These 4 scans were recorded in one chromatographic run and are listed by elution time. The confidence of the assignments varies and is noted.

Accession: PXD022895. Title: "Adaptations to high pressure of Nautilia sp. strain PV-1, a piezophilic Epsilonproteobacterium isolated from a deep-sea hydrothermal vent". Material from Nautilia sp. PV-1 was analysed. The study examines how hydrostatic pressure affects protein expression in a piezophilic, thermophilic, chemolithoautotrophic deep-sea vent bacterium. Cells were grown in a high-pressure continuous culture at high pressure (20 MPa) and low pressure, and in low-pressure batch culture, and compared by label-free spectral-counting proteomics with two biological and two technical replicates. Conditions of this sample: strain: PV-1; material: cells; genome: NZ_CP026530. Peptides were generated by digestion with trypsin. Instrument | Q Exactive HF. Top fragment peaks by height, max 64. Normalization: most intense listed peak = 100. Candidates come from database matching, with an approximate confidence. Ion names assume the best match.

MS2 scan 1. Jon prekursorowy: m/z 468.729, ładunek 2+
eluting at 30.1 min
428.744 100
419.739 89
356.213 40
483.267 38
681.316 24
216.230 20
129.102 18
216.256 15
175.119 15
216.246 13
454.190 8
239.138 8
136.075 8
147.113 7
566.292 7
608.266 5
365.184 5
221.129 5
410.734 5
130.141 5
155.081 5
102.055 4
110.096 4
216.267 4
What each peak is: none
Assignment: none found

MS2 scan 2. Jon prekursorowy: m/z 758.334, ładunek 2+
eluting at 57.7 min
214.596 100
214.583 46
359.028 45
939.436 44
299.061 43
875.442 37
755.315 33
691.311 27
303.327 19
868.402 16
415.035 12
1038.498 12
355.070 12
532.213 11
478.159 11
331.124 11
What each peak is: y7 = 755.315 | y8 = 868.402 | y9 = 939.436 | y10 = 1038.498 | b3 = 331.124 | b4 = 478.159 | y9-CH4SO = 875.442
Assignment: DSQM(ox)VAIGM(ox)GMTSR
Confidence in the match: low
Next best: DSQM(ox)VAIGMGM(ox)TSR, very low

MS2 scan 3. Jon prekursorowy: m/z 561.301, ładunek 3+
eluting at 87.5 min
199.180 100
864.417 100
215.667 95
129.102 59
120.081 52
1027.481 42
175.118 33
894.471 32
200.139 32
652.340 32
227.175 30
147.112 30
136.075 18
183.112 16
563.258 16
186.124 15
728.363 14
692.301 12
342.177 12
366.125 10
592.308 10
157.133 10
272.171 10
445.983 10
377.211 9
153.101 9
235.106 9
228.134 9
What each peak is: y1 = 175.118 | y3 = 377.211 | y5 = 652.340 | y7 = 864.417 | y8 = 1027.481 | y13^2 = 728.363 | b2 = 227.175 | a2 = 199.180 | internal GK = 186.124 | immonium F = 120.081 | immonium Y = 136.075
Assignment: LIVGSGKYPDFQTTR
Confidence in the match: high
Next best: n/a
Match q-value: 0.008

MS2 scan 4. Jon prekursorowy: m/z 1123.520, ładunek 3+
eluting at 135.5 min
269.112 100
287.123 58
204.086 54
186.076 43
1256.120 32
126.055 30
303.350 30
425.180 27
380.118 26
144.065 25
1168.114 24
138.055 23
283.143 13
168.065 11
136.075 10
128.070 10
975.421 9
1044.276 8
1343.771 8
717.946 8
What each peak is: none
Assignment: not identified